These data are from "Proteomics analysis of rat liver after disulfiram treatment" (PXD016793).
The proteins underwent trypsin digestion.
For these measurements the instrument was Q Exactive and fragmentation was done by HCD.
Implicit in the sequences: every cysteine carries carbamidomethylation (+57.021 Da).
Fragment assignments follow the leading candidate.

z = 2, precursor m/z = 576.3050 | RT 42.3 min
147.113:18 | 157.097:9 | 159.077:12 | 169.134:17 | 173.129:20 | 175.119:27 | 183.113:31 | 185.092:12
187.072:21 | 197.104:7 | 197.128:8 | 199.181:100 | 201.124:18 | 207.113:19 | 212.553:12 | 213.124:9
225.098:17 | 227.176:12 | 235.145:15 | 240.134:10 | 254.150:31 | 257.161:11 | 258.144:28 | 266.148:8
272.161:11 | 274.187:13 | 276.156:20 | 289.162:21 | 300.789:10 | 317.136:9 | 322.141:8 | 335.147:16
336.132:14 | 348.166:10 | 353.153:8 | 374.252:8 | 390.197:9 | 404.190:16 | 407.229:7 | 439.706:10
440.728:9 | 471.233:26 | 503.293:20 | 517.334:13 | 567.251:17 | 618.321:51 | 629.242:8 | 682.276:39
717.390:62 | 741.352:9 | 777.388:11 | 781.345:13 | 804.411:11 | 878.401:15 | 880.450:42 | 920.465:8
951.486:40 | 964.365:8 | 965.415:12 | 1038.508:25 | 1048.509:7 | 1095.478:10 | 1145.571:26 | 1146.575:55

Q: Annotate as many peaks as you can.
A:
a2: 173.13
y1: 175.12
b2-H2O: 183.11
b2: 201.12
b3-H2O: 254.15
b3: 272.16
SAY internal: 322.14
y3: 374.25
y7(2+): 440.73
y4: 503.29
y5: 618.32
y6: 717.39
y7: 880.45
y8: 951.49
y9: 1038.51

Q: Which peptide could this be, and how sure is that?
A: LSAYVDEAKR
Estimated confidence: high, 99%

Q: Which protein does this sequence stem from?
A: APOBEC1 complementation factor (A1cf, Q923K9), residues 502 to 511; it is shared, with other genes numbering 1.